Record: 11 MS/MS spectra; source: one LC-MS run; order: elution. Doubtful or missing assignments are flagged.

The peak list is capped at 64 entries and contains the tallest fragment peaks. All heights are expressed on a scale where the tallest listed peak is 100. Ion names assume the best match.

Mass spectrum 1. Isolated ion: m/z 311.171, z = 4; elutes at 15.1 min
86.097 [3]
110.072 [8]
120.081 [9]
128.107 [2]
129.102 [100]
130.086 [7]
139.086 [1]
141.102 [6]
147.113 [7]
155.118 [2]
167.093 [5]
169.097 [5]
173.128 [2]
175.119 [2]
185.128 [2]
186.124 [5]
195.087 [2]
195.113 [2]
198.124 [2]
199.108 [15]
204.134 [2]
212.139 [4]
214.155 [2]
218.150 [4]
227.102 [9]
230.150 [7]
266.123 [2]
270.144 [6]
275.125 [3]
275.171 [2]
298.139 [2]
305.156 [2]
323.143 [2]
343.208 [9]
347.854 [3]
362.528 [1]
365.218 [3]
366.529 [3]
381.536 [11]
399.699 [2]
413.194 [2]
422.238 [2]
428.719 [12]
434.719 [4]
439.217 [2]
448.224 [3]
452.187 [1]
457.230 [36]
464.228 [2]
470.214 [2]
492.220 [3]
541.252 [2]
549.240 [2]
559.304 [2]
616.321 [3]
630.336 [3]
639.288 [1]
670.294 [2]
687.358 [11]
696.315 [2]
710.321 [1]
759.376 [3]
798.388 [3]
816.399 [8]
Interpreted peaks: nothing assigned
Candidates: none found

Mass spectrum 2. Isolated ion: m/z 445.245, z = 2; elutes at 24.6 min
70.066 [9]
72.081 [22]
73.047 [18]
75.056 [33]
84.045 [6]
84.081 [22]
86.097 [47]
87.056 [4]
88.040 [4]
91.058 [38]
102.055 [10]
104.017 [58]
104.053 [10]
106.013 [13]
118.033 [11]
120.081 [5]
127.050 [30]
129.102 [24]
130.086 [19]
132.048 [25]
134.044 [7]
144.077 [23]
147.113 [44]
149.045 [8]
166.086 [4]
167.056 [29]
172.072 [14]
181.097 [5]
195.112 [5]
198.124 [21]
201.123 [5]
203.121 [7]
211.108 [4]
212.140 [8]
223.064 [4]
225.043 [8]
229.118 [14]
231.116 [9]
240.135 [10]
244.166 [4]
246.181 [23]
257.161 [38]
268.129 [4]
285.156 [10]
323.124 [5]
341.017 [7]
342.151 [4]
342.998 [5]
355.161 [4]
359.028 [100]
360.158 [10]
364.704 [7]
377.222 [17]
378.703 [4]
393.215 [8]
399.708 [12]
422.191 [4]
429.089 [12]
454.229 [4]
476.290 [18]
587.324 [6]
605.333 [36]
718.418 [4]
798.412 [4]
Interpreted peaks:
147.113 y1
246.181 y2
377.222 y3
476.290 y4
605.333 y5
718.418 y6
172.072 b1
285.156 b2
129.102 y1-H2O
130.086 y1-NH3
587.324 y5-H2O
268.129 b2-NH3
144.077 a1
257.161 a2
342.151 int. EVM-H2O
360.158 int. EVM
72.081 imm. V
84.045 imm. E-H2O
84.081 imm. K-NH3
86.097 imm. L/I
87.056 imm. N
102.055 imm. E
104.053 imm. M
Candidates:
1. (cam)-NLEVMVK: 0.85
2. another sequence or form: 0.15
PTMs: carbamidomethylation on the N-terminus
Calculated monoisotopic mass: 888.4739 Da

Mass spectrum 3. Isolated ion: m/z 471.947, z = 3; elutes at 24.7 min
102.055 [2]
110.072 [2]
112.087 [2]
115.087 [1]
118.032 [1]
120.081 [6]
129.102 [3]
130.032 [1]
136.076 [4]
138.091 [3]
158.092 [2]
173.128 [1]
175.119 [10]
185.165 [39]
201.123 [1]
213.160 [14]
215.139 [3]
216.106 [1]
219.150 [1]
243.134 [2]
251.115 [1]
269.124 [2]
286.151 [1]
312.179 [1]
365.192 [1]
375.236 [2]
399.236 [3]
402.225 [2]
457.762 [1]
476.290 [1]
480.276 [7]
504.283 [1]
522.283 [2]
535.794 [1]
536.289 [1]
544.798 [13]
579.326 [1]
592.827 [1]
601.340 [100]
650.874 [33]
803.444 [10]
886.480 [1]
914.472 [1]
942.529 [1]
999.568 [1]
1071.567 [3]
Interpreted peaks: nothing assigned
Candidates: no confident match

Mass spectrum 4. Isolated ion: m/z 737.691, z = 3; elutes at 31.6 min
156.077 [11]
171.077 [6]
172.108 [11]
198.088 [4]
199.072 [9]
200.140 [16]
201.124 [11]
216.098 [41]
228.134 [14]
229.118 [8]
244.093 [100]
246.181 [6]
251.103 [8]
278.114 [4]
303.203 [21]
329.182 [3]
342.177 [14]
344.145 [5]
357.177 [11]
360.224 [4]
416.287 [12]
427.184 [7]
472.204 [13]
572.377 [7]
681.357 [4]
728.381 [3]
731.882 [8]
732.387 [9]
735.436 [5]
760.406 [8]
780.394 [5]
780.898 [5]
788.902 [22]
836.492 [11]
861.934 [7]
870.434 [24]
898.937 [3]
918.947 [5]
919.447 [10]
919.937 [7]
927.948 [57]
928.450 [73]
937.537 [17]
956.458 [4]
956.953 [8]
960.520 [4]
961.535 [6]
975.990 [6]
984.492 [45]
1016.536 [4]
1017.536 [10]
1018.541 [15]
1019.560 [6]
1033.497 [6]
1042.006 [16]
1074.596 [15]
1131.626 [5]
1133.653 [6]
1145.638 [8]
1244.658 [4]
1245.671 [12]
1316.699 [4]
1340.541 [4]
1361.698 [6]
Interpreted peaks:
246.181 y2
303.203 y3
416.287 y4
572.377 y6
735.436 y7
836.492 y8
937.537 y9
1074.596 y10
1145.638 y11
1361.698 y13
681.357 y13++
731.882 y14++
788.902 y15++
870.434 y16++
927.948 y17++
984.492 y18++
1042.006 y19++
244.093 b2
357.177 b3
472.204 b4
780.394 y15-NH3++
918.947 y17-H2O++
1033.497 y19-NH3++
216.098 a2
329.182 a3
201.124 int. DI-CO
229.118 int. DI
278.114 int. YN
344.145 int. DID
732.387 y14++ 13C
780.898 y15-NH3++ 13C
919.447 y17-H2O++ 13C
928.450 y17++ 13C
Candidates:
1. (cam)-ADIDYNTSEAHTTYGVIGVK: 0.65
2. AD(cam)IDYNTSEAHTTYGVIGVK: 0.05
3. AD(cam)IDYNTSEAHTTYGVLGVK: 0.05
4. another sequence or form: 0.25

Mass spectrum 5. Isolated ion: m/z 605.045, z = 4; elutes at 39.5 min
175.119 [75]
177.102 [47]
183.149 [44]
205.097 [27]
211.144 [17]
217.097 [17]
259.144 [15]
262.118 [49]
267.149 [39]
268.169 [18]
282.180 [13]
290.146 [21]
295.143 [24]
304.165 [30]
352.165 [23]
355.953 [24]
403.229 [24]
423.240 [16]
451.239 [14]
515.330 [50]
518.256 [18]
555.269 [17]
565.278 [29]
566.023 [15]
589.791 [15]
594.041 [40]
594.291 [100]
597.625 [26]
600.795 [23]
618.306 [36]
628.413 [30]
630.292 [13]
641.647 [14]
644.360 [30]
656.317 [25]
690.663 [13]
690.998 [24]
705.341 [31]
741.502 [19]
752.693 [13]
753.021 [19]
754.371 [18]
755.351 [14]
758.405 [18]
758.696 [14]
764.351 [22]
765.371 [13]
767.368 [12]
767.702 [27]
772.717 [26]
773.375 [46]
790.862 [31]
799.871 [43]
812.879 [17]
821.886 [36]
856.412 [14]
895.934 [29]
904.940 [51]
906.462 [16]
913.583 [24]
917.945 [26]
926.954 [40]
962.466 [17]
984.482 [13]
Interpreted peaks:
175.119 y1
290.146 y2
403.229 y3
518.256 y4
821.886 y14++
926.954 y16++
618.306 y16+++
656.317 y17+++
705.341 y18+++
754.371 y19+++
566.023 y19++++
773.375 y20+++
304.165 b3
451.239 b4
565.278 b5
812.879 y14-H2O++
917.945 y16-H2O++
423.240 a4
600.795 precursor-NH3++++
282.180 int. PIA
352.165 int. GFF
Candidates:
1. VGFFNPIASEKEEGTRLDLDR plus an aluminium ion in place of three protons (+23.958 Da), site not determined: 0.90

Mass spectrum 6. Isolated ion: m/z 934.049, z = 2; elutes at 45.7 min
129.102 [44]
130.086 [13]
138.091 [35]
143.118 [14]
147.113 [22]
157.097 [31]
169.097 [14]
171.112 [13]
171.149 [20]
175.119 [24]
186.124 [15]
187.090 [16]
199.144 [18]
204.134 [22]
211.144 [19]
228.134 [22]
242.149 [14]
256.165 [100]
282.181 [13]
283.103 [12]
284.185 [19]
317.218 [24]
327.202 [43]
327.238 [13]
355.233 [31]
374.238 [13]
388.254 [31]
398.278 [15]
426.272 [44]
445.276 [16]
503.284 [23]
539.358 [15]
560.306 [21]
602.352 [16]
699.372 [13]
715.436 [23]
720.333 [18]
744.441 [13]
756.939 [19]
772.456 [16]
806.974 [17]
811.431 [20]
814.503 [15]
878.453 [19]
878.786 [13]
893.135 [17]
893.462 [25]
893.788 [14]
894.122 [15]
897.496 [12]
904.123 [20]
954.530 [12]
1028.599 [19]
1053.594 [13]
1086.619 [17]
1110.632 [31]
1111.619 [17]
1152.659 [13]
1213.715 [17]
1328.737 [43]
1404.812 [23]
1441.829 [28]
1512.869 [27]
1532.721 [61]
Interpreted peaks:
147.113 y1
317.218 y3
388.254 y4
503.284 y5
602.352 y6
715.436 y7
814.503 y8
1028.599 y10
1213.715 y11
1328.737 y12
1441.829 y13
1512.869 y14
756.939 y14++
157.097 b2
256.165 b3
355.233 b4
426.272 b5
539.358 b6
954.530 b9
1053.594 b10
1152.659 b11
130.086 y1-NH3
129.102 a2
327.238 a4
398.278 a5
143.118 int. VA-CO
171.112 int. VA
171.149 int. VV-CO
199.144 int. VV
242.149 int. AGL
Candidates:
1. GVVVAIDK(cam)DVVLVDAGLK: 0.70
2. another sequence or form: 0.30

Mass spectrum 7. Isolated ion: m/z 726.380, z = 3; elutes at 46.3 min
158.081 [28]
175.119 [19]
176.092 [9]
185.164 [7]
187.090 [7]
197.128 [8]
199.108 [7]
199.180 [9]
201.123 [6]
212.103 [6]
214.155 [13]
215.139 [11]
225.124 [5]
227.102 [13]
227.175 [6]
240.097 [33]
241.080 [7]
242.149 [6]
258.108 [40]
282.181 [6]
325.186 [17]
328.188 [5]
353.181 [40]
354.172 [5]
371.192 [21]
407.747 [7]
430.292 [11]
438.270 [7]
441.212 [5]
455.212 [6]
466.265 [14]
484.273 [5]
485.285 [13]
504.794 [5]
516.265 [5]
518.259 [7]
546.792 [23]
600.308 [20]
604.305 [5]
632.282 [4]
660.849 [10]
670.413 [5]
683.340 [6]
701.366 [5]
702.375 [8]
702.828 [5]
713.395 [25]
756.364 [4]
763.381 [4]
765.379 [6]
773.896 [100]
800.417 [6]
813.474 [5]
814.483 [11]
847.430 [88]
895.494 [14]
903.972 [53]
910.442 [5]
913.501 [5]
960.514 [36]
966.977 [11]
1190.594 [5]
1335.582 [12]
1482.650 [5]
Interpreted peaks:
175.119 y1
430.292 y3
814.483 y6
407.747 y6++
546.792 y8++
604.305 y9++
660.849 y10++
773.896 y12++
847.430 y13++
903.972 y14++
960.514 y15++
258.108 b2
371.192 b3
484.273 b4
765.379 y12-NH3++
240.097 b2-H2O
241.080 b2-NH3
353.181 b3-H2O
466.265 b4-H2O
199.108 int. PE-CO
199.180 int. II-CO
214.155 int. QI-CO
227.102 int. PE
227.175 int. II
242.149 int. QI
455.212 int. PEID
Candidates:
1. EQIIFPEIDYDK(ac)VDRVR: 0.90
PTMs: acetylation on K12
Calculated monoisotopic mass: 2176.1164 Da

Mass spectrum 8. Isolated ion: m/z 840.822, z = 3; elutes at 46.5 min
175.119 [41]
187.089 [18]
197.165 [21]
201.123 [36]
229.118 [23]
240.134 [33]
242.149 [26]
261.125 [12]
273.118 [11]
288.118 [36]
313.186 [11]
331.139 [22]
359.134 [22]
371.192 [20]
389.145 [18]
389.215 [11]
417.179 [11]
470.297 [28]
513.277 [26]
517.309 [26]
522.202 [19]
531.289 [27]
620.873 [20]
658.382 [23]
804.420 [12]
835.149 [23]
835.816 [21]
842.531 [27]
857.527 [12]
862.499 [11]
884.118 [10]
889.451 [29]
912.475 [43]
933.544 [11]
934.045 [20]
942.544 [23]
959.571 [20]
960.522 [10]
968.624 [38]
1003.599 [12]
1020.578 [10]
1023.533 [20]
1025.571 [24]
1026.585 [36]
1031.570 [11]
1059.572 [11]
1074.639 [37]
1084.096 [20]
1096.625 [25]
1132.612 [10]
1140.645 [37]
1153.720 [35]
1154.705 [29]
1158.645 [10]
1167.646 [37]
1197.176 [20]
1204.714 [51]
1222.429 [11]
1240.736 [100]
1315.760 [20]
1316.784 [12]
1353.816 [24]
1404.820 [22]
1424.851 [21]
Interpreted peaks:
175.119 y1
517.309 y4
968.624 y8
1153.720 y10
1240.736 y11
620.873 y11++
1353.816 y12
1424.851 y13
862.499 y16++
933.544 y18++
470.297 b4
912.475 b9
1025.571 b10
513.277 b10++
1167.646 b12
835.149 precursor-NH3+++
273.118 int. SGQ
371.192 int. AADL
934.045 y18++ 13C
Candidates:
1. KLLDNAAADLAAISGQKPLITK(ac)AR: 0.85
2. another sequence or form: 0.15
PTMs: acetylation on K22
Calculated monoisotopic mass: 2519.4435 Da

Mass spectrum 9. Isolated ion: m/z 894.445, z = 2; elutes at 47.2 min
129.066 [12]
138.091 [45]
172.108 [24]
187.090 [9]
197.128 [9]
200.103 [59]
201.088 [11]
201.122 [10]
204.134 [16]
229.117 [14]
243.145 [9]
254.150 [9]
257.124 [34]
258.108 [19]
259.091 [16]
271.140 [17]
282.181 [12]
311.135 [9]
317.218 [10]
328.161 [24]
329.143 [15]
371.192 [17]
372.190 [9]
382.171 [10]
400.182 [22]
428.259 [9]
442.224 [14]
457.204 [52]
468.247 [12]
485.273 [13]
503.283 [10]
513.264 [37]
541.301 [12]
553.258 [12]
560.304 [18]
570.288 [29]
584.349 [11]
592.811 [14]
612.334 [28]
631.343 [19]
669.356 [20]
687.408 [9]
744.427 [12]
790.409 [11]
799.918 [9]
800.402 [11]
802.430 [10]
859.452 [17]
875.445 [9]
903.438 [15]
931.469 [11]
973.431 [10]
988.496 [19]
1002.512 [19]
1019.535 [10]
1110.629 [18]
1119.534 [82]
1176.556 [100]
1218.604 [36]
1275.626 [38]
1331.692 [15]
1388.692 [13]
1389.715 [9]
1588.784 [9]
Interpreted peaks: nothing assigned
Candidates: not identified

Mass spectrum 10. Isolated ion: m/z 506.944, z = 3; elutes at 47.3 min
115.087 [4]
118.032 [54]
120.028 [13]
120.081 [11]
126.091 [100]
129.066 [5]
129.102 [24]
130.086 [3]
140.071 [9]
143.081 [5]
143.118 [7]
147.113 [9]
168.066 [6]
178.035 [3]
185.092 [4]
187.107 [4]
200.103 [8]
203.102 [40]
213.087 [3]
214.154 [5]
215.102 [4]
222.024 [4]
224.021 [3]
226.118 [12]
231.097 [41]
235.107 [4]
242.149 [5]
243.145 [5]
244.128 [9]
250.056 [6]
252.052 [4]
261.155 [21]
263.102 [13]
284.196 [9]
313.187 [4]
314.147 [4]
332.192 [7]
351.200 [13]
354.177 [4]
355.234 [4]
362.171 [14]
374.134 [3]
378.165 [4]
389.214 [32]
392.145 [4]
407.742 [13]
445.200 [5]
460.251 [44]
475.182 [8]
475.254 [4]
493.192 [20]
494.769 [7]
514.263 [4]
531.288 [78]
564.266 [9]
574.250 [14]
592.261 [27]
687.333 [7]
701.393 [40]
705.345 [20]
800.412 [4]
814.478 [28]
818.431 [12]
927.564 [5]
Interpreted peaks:
147.113 y1
261.155 y2
332.192 y3
389.214 y4
460.251 y5
531.288 y6
701.393 y7
351.200 y7++
814.478 y8
407.742 y8++
927.564 y9
231.097 b2
378.165 b3
493.192 b4
592.261 b5
705.345 b6
818.431 b7
494.769 b8++
129.102 y1-H2O
130.086 y1-NH3
243.145 y2-H2O
244.128 y2-NH3
514.263 y6-NH3
213.087 b2-H2O
475.182 b4-H2O
574.250 b5-H2O
687.333 b6-H2O
800.412 b7-H2O
203.102 a2
564.266 a5
115.087 int. AA-CO
129.066 int. AG
143.081 int. AA
187.107 int. DV-CO
200.103 int. AAG
214.154 int. K(ac)A-CO
215.102 int. DV
235.107 int. FD-CO
242.149 int. K(ac)A
263.102 int. FD
284.196 int. LK(ac)
313.187 int. K(ac)AA
314.147 int. AGAN
355.234 int. LK(ac)A
362.171 int. FDV
374.134 int. EFD-H2O
392.145 int. EFD
475.254 int. FDVI
120.081 imm. F
126.091 imm. K(ac)-NH3
143.118 imm. K(ac)
Candidates:
1. TEFDVILK(ac)AAGANK: 0.90
PTMs: acetylation on K8
Calculated monoisotopic mass: 1517.8090 Da

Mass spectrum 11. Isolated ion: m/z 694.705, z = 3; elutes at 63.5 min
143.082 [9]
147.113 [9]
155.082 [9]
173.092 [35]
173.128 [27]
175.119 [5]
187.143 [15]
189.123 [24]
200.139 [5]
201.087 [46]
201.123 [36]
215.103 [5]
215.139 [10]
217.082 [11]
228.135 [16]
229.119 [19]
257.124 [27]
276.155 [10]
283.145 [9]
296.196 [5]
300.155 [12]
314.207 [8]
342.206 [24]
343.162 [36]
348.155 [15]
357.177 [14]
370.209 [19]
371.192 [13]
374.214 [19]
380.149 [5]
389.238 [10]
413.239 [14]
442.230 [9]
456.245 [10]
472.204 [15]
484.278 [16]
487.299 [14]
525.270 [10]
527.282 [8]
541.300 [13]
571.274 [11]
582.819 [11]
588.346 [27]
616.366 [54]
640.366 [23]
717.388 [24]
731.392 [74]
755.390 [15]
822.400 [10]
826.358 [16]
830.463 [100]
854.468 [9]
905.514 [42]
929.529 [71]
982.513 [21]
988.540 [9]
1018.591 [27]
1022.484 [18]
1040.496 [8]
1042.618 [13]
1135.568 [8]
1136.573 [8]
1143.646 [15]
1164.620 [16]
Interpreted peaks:
147.113 y1
389.238 y3
616.366 y5
731.392 y6
830.463 y7
929.529 y8
1042.618 y9
201.087 b2
348.155 b3
826.358 b7
1040.496 b9
1022.484 b9-H2O
1135.568 b10-H2O
173.092 a2
296.196 int. VLT-H2O
314.207 int. VLT
343.162 int. DGK(ac)
357.177 int. GK(ac)E
371.192 int. VVDG
413.239 int. K(ac)EI
442.230 int. VDGK(ac)
472.204 int. DGK(ac)E
1136.573 b10-H2O 13C
Candidates:
1. AEFYSEVLTIVVDGK(ac)EIK: 0.75
2. AEFYSEVLTIVVDGKEIK(ac): 0.10
Localization is not certain.

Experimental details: Recorded for this sample: method: data-dependent acquisition. Proteolytic enzyme: trypsin. Fragmented by HCD.